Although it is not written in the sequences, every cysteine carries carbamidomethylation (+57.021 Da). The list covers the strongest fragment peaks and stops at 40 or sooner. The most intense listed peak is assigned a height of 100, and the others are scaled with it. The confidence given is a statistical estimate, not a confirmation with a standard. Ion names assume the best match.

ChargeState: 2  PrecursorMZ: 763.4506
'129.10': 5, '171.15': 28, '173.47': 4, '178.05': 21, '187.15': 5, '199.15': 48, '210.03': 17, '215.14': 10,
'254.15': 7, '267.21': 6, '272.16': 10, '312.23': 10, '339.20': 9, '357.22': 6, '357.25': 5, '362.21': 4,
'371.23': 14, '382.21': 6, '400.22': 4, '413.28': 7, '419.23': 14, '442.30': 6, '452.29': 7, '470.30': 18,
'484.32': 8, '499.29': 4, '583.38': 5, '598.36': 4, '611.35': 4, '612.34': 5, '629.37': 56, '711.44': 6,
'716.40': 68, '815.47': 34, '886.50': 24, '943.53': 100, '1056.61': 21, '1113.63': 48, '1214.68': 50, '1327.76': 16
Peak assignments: 362.21 [y3]; 419.23 [y4]; 629.37 [y6]; 716.40 [y7]; 815.47 [y8]; 886.50 [y9]; 943.53 [y10]; 1056.61 [y11]; 1113.63 [y12]; 1214.68 [y13]; 1327.76 [y14]; 199.15 [b2]; 312.23 [b3]; 413.28 [b4]; 470.30 [b5]; 583.38 [b6]; 711.44 [b8]; 129.10 [y1-H2O]; 611.35 [y6-H2O]; 612.34 [y6-NH3]; 452.29 [b5-H2O]; 171.15 [a2]; 442.30 [a5]; 187.15 [internal IT-CO]; 215.14 [internal IT]; 254.15 [internal ITG-H2O]; 272.16 [internal ITG]; 371.23 [internal VITG]; 382.21 [internal PLGN]
Matches:
* VVITGLGAVSPLGNTK: near certain
Formula: C68H120N18O21; Intensity explained: 88%; Cleavages seen: 11 of 15; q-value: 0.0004; Order taken from the database: P11-L12, N14-K16

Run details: The sample comes from Candidatus Kuenenia stuttgartensis. enzyme=trypsin. The instrument in this experiment was Orbitrap Fusion; ions were fragmented by HCD.